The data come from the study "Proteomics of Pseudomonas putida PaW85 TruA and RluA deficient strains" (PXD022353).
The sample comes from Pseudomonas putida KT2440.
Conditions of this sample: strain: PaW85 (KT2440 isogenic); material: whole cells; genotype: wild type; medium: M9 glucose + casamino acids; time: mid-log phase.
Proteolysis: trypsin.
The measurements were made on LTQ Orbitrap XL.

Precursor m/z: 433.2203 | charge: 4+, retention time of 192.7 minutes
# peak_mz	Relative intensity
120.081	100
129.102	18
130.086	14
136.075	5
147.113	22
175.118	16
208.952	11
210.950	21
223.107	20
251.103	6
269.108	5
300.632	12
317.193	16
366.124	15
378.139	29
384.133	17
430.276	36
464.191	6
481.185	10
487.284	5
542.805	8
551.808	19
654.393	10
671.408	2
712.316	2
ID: MHDPFEESLRDLLK (probable, 90%)
Modifications: none
Theoretical neutral mass: 1728.8505 Da
Precursor error: +0.9 ppm
Explained intensity: 55%
Bonds covered: 6 of 13
From protein: CrfX protein (PP_2086, Q88L49)
Location: 1-14
Organism: Pseudomonas putida
Order taken from the database: M1-H2, E7-L13
Peak identities: 120.08 = imm(F) | 129.10 = y1-18 | 130.09 = y1-17 | 147.11 = y1 | 269.11 = b2 | 366.12 = b3-18 | 384.13 = b3 | 481.19 = b4 | 487.28 = y8^2+ | 542.81 = y9-18^2+ | 551.81 = y9^2+